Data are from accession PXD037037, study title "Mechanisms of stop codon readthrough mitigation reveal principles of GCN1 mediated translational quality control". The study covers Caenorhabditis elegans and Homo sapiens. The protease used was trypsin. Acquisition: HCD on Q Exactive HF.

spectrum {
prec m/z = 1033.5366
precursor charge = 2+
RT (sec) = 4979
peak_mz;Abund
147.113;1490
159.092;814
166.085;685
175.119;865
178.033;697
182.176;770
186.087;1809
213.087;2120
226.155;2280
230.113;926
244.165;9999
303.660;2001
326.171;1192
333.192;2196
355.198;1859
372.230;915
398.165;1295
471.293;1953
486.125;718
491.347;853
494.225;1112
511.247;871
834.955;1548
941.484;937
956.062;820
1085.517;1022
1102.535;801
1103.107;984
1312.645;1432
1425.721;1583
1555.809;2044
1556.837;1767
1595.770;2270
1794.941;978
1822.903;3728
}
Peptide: no confident match